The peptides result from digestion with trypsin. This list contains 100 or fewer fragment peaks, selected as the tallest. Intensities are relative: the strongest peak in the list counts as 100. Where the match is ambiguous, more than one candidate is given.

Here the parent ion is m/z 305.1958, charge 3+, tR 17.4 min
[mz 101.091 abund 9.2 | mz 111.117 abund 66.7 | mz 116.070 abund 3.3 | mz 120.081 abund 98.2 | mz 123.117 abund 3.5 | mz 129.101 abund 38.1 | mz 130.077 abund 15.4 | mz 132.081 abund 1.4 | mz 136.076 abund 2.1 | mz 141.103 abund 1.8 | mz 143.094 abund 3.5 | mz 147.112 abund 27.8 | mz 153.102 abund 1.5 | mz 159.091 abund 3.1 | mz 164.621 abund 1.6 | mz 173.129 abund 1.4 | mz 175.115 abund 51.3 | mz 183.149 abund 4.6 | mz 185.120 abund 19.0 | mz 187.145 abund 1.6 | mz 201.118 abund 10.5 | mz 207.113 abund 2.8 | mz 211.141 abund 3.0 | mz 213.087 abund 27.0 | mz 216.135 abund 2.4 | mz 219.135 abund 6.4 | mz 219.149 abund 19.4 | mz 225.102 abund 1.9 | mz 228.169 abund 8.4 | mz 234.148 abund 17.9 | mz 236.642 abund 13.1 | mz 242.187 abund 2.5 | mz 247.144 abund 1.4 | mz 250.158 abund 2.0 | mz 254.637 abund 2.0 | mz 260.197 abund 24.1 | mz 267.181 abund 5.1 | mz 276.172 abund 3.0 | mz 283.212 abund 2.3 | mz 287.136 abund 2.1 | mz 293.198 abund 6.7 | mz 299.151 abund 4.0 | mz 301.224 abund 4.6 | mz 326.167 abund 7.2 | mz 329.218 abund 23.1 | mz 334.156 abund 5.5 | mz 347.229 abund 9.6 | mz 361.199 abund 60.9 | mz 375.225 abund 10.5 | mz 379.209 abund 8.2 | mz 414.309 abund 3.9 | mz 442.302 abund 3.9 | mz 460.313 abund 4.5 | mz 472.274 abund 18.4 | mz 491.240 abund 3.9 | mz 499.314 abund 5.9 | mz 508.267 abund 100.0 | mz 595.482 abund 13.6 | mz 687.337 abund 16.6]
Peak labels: {"y1": 147.112, "y2": 260.197, "y3": 347.229, "y4": 460.313, "b2": 213.087, "b3": 326.167, "y1-H2O": 129.101, "y2-H2O": 242.187, "y3-H2O": 329.218, "y4-H2O": 442.302}
Assignment: PDIKLSLK (confidence 0.90)
Modifications: none | Formula: C42H76N10O12 | Error: +1.3 ppm | Observed mass: 912.566 Da | Order not fixed by the main ion series: P1-D2